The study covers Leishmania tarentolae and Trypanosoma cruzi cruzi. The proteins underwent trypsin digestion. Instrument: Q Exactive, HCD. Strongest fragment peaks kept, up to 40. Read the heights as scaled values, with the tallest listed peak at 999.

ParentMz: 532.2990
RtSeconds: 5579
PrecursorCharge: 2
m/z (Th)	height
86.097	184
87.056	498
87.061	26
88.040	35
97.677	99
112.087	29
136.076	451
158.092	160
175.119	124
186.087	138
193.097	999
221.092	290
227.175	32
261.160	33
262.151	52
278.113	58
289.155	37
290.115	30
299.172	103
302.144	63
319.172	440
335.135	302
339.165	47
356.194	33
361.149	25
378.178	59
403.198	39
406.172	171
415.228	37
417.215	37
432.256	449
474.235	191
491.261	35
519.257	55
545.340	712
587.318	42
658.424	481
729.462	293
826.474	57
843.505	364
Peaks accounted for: a2 at 193.097, y5 at 545.340, imm N at 87.056, y6 at 658.424, imm Y at 136.076, y4 at 432.256, y3 at 319.172, y8 at 843.505, b3 at 335.135, y7 at 729.462, b2 at 221.092, imm L/I at 86.097, b4 at 406.172, y1-NH3 at 158.092, internal-NA at 186.087, y1 at 175.119, internal-NAL at 299.172, y3-NH3 at 302.144, a4 at 378.178, internal-YN at 278.113, y8-NH3 at 826.474, b5 at 519.257, y2 at 262.151, y4-NH3 at 415.228, a5 at 491.261, internal-LL at 227.175, imm R-NH3 at 112.087
Best match: GYNALLLGSR (confidence 99%)
Formula: C47H78N14O14
Monoisotopic mass: 1062.5822 Da
Precursor error: +1.2 ppm
Bond coverage: 8 of 9
Protein match: Pentacotripeptide-repeat region of PRORP domain-containing protein (LtaPh_2904451, A0A640KL19)
Position in protein: 269-278
Taxon: Leishmania tarentolae
Order not shown by the fragments: G1-Y2